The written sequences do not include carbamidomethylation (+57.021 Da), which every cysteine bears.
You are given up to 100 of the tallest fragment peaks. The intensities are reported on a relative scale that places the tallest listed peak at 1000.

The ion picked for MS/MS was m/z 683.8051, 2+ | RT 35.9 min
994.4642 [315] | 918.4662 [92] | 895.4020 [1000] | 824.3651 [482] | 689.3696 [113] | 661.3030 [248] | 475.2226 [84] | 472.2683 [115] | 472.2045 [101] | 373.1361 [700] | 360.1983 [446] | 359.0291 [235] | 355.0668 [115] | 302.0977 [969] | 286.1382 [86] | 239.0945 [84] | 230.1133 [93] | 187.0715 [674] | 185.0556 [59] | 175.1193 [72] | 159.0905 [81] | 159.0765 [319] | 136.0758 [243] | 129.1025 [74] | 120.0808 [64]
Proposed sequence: DADAVAYWDAGRG
Estimated confidence: firm
Modified residues: none | Formula: C59H83N17O21 | Calculated mass: 1365.5949 Da | Mass error: +0.5 ppm | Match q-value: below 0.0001 | Measured neutral mass: 1365.596 Da | Residues whose order the peaks leave open: D1-A2, A10-G13
Identified fragments: 136.0758 immonium Y, 159.0765 a2, 159.0905 immonium W, 187.0715 b2, 286.1382 internal DAV, 302.0977 b3, 360.1983 y4, 373.1361 b4, 472.2045 b5, 475.2226 y5, 661.3030 y6, 824.3651 y7, 895.4020 y8, 994.4642 y9

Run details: Sample origin: Caulobacter vibrioides. Experimental condition: strain: NA1000 derivative; material: cells; extract: anti-FLAG co-immunoprecipitation after formaldehyde crosslinking. Enzyme: trypsin. Tandem mass spectra were obtained on Q Exactive Plus by means of HCD fragmentation.